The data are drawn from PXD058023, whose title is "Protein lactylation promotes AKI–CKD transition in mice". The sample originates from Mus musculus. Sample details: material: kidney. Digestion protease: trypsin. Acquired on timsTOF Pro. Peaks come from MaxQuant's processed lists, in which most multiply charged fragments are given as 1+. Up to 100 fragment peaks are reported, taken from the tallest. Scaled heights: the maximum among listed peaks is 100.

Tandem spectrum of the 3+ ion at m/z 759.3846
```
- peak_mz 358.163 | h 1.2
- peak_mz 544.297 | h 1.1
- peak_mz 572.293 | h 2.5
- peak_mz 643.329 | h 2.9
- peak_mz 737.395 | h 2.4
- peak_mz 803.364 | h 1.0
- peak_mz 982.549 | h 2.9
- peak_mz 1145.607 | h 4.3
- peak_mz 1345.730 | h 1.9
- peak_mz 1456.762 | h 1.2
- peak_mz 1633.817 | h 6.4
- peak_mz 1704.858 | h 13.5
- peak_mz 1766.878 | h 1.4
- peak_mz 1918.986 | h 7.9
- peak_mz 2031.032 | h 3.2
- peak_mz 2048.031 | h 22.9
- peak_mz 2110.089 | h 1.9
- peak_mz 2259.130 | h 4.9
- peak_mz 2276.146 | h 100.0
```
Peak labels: 982.549 (y8), 1145.607 (y9 +Y), 1345.730 (y11 +SI), 737.395 (y12²⁺ +Q), 1633.817 (y13 +C(cam)), 1704.858 (y14 +A), 1918.986 (y15 +K(hib)), 2048.031 (y16 +E), 358.163 (b3 +DIE), 572.293 (b4 +K(hib)), 643.329 (b5 +A), 803.364 (b6 +C(cam)), 1456.762 (y12-NH3), 544.297 (a4), 2276.146 (p)
Possible identities:
  DIEK(hib)AC(cam)QSIYPLHDVFVR (0.40)